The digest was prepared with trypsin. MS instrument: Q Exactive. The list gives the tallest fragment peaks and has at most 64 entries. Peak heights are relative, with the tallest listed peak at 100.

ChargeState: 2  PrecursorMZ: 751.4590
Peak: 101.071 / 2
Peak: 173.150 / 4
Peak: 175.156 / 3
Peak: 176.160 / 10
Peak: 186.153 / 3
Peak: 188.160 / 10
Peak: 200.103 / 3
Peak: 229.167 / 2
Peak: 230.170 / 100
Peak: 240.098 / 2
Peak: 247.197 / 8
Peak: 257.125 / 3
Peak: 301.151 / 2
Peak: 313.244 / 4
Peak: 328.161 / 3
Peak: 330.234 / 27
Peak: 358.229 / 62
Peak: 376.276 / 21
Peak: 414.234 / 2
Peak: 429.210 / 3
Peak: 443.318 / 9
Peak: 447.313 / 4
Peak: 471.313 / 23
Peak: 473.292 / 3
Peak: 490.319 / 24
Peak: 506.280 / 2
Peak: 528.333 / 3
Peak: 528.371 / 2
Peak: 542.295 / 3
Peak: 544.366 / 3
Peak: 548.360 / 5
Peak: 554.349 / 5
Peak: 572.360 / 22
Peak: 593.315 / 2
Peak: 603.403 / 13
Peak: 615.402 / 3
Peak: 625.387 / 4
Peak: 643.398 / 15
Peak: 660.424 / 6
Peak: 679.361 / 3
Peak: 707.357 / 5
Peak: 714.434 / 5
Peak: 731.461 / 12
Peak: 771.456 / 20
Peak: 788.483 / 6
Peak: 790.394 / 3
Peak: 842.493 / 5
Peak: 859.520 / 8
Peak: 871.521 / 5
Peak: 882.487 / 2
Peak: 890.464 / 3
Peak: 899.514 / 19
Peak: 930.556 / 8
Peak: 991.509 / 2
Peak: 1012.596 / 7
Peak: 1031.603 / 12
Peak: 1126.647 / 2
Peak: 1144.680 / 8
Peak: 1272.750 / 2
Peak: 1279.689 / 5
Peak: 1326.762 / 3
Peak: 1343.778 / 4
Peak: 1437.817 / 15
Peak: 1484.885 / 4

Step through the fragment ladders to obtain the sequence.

Precursor record: m/z 751.4590 | charge 2+ | neutral mass 1500.903 Da.

Starting from water plus a proton (19.018), the y series reads from the C-terminus:
y1 376.276: +357.258 = K(+229.16)
y2 490.319: +114.043 = N
y3 603.403: +113.084 = L/I
y4 731.461: +128.058 = Q
y5 859.520: +128.059 = Q
y6 930.556: +71.036 = A
y7 1031.603: +101.047 = T
y8 1144.680: +113.077 = L/I
Spacing between the final y ion and MH+: 357.23 = Q with the terminal +229.16

b series, reading in from the N-terminus, initial value a proton (1.007):
b1 358.229: +357.222 = Q with the terminal +229.16
b2 471.313: +113.084 = L/I
b3 572.360: +101.047 = T
b4 643.398: +71.038 = A
b5 771.456: +128.058 = Q
b6 899.514: +128.058 = Q
b7 1012.596: +113.082 = L/I
b8 1126.647: +114.051 = N
MH+ - H2O - last b ion: 357.25 = K(+229.16)

Match = (tmt)-QITAQQINK(tmt), mass (calc.) = 1500.903 Da. The masses do not tell L from I, so that choice is not read from the ladders.

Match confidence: near certain
Peaks accounted for: {"y1 +K(tmt)": 376.276, "y2 +N": 490.319, "y3 +I": 603.403, "y4 +Q": 731.461, "y5 +Q": 859.520, "y6 +A": 930.556, "y7 +T": 1031.603, "y8 +I": 1144.680, "b1 +(tmt)-Q": 358.229, "b2 +I": 471.313, "b3 +T": 572.360, "b4 +A": 643.398, "b5 +Q": 771.456, "b6 +Q": 899.514, "b7 +I": 1012.596, "b8 +N": 1126.647, "y2-NH3": 473.292, "y4-NH3": 714.434, "y5-NH3": 842.493, "b3-H2O": 554.349, "b4-H2O": 625.387, "b6-NH3": 882.487, "a1": 330.234, "a2": 443.318, "a3": 544.366, "a4": 615.402, "a6": 871.521, "int(AQ)": 200.103, "int(QQ)": 257.125, "int(TAQ)": 301.151, "int(AQQ)": 328.161, "int(ITAQ)": 414.234, "int(TAQQ)": 429.210, "imm(Q)": 101.071, "cleaved tag": 230.170}